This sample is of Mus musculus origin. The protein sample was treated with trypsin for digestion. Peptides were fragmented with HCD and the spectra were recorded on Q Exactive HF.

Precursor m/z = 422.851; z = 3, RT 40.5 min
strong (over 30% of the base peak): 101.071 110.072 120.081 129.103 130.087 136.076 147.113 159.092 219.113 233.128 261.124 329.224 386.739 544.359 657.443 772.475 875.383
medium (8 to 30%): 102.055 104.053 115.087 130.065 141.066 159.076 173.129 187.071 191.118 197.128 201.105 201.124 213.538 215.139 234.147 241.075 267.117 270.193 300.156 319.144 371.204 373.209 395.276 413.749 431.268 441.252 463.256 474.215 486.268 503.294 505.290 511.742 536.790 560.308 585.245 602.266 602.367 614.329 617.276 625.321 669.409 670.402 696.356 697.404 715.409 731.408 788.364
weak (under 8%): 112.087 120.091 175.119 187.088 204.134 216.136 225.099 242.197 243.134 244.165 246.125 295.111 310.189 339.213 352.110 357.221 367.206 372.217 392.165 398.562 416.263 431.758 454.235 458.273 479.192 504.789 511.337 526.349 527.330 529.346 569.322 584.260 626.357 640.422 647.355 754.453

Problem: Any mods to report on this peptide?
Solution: No, nothing to report.

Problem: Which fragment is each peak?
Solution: 101.071 is immonium Q, 104.053 is immonium M, 110.072 is immonium H, 129.103 is y1-H2O, 130.087 is y1-NH3, 136.076 is immonium Y, 147.113 is y1, 159.092 is immonium W, 216.136 is y2-H2O, 233.128 is a2, 234.147 is y2, 261.124 is b2, 371.204 is y3, 392.165 is b3, 474.215 is y4, 479.192 is b4, 584.260 is y5-H2O, 585.245 is y9^2+, 602.266 is y5, 788.364 is y6, 875.383 is y7

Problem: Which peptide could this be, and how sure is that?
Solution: PYMSWQCHSK - 99%

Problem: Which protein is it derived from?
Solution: DmX-like protein 2 (Dmxl2, Q8BPN8), residues 2840 to 2849.

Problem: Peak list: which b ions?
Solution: b2, b3 and b4.